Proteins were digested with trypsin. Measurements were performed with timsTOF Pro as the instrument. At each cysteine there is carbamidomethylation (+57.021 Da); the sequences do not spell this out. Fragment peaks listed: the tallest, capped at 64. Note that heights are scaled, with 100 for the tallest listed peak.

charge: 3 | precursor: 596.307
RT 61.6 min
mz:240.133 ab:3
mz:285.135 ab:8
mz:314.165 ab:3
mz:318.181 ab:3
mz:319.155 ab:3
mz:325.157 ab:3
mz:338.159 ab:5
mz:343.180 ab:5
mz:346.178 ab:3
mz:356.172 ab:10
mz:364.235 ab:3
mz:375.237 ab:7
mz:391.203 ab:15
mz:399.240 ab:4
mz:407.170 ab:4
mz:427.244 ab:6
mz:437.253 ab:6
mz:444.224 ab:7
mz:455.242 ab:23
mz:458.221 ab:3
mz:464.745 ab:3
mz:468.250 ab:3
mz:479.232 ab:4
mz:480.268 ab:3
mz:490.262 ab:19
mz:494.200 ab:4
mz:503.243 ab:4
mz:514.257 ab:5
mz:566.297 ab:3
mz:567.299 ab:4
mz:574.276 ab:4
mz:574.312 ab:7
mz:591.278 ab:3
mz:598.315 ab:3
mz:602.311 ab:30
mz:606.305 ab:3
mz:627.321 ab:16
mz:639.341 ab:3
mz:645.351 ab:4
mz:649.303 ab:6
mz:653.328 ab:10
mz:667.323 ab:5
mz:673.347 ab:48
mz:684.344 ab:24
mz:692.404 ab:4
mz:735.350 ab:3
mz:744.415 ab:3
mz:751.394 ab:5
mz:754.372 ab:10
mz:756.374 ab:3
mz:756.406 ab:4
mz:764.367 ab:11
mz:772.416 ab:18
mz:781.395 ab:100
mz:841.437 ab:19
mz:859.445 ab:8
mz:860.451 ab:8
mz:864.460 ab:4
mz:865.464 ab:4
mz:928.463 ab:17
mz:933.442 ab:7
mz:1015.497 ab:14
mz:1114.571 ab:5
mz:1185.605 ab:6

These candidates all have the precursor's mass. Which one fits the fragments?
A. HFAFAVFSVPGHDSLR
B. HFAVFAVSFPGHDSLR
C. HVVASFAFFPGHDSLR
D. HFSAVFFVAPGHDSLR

Option: B; peptide: HFAVFAVSFPGHDSLR. Matched b and y ions by option: 13 for A, 18 for B, 9 for C and 9 for D.

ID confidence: high
Ions assigned: y7 at 781.395 | b6 at 673.347 | b5 at 602.311 | y6 at 684.344 | b4 at 455.242 | y4 at 490.262 | b8-H2O at 841.437 | b7 at 772.416 | y8 at 928.463 | y5 at 627.321 | y7^2 at 391.203 | y9 at 1015.497 | y7-NH3 at 764.367 | b3 at 356.172 | b2 at 285.135 | b8 at 859.445 | a5 at 574.312 | y3 at 375.237 | y11 at 1185.605 | a4 at 427.244 | y10 at 1114.571 | b3-H2O at 338.159 | y6-NH3 at 667.323 | int PGHD at 407.170 | a6 at 645.351 | int PGHDS at 494.200 | int FAV at 318.181 | y5^2 at 314.165